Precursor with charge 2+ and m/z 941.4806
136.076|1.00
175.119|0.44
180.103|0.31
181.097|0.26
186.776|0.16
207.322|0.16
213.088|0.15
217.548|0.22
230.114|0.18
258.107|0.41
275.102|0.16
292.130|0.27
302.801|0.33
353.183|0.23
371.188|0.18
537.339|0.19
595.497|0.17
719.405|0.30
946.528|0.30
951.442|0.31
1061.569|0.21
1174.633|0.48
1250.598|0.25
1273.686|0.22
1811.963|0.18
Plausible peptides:
- YQDTTVLDNITTTIQR [0.90]
Formula: C80H132N22O30
Theoretical neutral mass: 1880.9480 Da
Mass error: -0.7 ppm
Explained intensity: 48%
Bond coverage: 7 of 15
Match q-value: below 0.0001
Protein match: Iron ABC transporter, ATP-binding protein (PMI2960, B4EZX1)
Location: 11-26
Protein's organism: Proteus mirabilis
Neutral mass: 1880.947 Da
Stretches of unproven order: Y1-Q2, D3-T5, N9-I10, T11-Q15
Marked peaks: 175.119 -> y1; 719.405 -> y6; 946.528 -> y8; 1061.569 -> y9; 1174.633 -> y10; 1273.686 -> y11; 292.130 -> b2; 275.102 -> b2-NH3; 136.076 -> imm. Y

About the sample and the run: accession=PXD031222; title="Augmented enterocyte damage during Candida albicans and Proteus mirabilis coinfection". Species listed for the study: Candida albicans and Proteus mirabilis HI4320. The digestion used trypsin. Acquired on Q Exactive HF.